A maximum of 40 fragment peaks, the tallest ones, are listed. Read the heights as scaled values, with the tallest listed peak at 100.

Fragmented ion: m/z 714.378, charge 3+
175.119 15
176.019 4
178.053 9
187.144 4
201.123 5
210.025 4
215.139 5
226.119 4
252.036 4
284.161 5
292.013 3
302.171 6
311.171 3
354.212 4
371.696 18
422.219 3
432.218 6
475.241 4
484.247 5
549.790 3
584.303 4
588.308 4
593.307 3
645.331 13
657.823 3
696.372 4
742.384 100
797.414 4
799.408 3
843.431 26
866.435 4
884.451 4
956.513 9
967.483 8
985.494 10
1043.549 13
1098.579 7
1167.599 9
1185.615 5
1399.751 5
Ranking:
- KPQPSASTSTLSLTPGGVAADR, almost certain
Elemental formula: C90H153N27O33 | Calculated monoisotopic mass: 2140.1124 Da | Cleavages seen: 13 of 21 | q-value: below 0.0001 | Protein: Uncharacterized protein (LtaPh_0200400, A0A640K8F8) | Protein positions: 913-934
Marked peaks:
175.119 15 y1
176.019 4 n/a
178.053 9 n/a
187.144 4 internal TL-CO
201.123 5 internal LS
210.025 4 n/a
215.139 5 internal TL
226.119 4 internal PQ
252.036 4 n/a
284.161 5 internal STL-H2O
292.013 3 n/a
302.171 6 internal STL
311.171 3 internal PGGV
354.212 4 b3
371.696 18 y8++
422.219 3 y9++
432.218 6 y4
475.241 4 n/a
484.247 5 b10-H2O++
549.790 3 b11++
584.303 4 b12-H2O++
588.308 4 y6
593.307 3 b12++
645.331 13 y7
657.823 3 n/a
696.372 4 b7
742.384 100 y8
797.414 4 b8
799.408 3 n/a
843.431 26 y9
866.435 4 b9-H2O
884.451 4 b9
956.513 9 y10
967.483 8 b10-H2O
985.494 10 b10
1043.549 13 y11
1098.579 7 b11
1167.599 9 b12-H2O
1185.615 5 b12
1399.751 5 b14

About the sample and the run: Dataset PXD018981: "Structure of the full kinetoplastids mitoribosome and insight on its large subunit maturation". Species in the dataset: Leishmania tarentolae and Trypanosoma cruzi cruzi. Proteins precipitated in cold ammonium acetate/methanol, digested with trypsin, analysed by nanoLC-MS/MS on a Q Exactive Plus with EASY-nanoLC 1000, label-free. The protease here was trypsin. Fragmentation technique: HCD.